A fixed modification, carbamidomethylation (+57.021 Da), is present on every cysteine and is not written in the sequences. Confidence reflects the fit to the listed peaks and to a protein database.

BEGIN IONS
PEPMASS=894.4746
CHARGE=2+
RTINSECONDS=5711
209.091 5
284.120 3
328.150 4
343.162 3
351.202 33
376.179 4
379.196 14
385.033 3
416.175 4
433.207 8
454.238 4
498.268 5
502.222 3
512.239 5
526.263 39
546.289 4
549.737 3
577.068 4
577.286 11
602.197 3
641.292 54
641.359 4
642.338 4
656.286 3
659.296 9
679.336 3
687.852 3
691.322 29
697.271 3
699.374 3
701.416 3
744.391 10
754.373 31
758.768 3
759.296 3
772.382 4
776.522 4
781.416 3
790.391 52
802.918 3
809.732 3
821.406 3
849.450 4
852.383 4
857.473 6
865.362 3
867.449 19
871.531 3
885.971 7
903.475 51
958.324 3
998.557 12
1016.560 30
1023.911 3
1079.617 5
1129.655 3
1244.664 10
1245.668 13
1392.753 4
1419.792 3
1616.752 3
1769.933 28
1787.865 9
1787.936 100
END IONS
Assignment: EPGLFDLIIVNDSLDK
How sure: 99%
Other contenders: none in contention
Modified residues: none
Molecular formula: C81H130N18O27
Bonds covered: 9 of 15
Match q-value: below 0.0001
Species: Bos taurus
Order not shown by the fragments: E1-P2, L4-F5, D12-K16
Annotated peaks: b2-H2O = 209.09 | b3 = 284.12 | b4-H2O = 379.20 | internal VNDS = 416.18 | internal GLFD = 433.21 | b5-H2O = 526.26 | y5 = 577.29 | b6-H2O = 641.29 | b6 = 659.30 | y12-NH3^2 = 687.85 | y6 = 691.32 | y13-NH3^2 = 744.39 | b7-H2O = 754.37 | b7 = 772.38 | y14^2 = 781.42 | y7 = 790.39 | b8-H2O = 867.45 | p-NH3^2 = 885.97 | y8 = 903.48 | b9 = 998.56 | y9 = 1016.56 | b10-H2O = 1079.62 | y10 = 1129.66 | y11 = 1244.66 | y11+i = 1245.67 | p = 1787.94

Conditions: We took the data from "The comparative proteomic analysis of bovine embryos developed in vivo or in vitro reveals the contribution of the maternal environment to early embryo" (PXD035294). The sample was sourced from Bos taurus. The study compares the proteome of bovine embryos developed in vivo (recovered from superovulated, inseminated donors) with embryos produced in vitro, to assess the maternal contribution to early development. Pools of 4 grade-1 embryos at five stages (4-6 cell, 8-12 cell, morula, compact morula, blastocyst) were analysed by label-free quantitative nanoLC-MS/MS, with 3-4 pools per origin and stage. Sample conditions: material: pool of 4 embryos; time: 8-12 cell stage. Protease for the digest: trypsin. For these measurements the instrument was timsTOF.